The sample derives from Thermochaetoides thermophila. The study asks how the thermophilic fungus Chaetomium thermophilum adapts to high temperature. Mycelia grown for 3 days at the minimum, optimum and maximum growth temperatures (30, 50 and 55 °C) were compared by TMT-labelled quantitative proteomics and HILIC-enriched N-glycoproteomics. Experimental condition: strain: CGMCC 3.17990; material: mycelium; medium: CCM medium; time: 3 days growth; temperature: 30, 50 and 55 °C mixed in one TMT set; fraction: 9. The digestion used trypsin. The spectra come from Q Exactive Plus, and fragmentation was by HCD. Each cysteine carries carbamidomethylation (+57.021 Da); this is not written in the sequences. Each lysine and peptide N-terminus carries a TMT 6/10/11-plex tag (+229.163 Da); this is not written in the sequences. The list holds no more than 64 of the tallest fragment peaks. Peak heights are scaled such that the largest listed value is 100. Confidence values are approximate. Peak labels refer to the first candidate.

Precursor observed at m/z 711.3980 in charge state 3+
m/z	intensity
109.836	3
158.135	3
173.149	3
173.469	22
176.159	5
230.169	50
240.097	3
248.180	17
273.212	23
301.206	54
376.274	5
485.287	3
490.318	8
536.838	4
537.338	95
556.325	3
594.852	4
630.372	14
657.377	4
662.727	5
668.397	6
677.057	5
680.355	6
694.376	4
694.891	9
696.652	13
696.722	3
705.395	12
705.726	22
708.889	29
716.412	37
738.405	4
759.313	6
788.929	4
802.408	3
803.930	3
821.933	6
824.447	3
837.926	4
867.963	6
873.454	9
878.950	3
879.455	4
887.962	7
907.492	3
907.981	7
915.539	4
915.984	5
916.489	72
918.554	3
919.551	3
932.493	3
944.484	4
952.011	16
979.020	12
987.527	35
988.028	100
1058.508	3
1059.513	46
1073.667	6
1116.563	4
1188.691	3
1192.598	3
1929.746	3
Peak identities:
230.17	tag ion
273.21	a1
301.21	b1
376.27	y1
485.29	b3
490.32	y2
537.34	y5++
556.33	b4
594.85	y6++
630.37	y7++
657.38	b5
694.89	y8++
705.40	precursor-H2O+++
705.73	precursor-NH3+++
708.89	b10++
716.41	y4
738.41	y9++
788.93	y10++
821.93	b12++
824.45	y11++
867.96	y12++
873.45	b7
878.95	b13++
879.46	b13++ 13C
907.49	y13-H2O++
907.98	y13-NH3++
916.49	y13++
944.48	b8
1059.51	b9
1073.67	y5
1188.69	y6
Ranked matches:
1. APSATSEADKPENK (confident, 99%)
PTMs: only the fixed ones
Molecular formula: C83[13C]12H157N20[15N]3O31
Monoisotopic mass: 2131.1729 Da
Precursor mass error: -0.4 ppm
Matched intensity: 63%
From protein: HTH myb-type domain-containing protein (CTHT_0006580, G0RYG2)
Precursor neutral mass: 2131.172 Da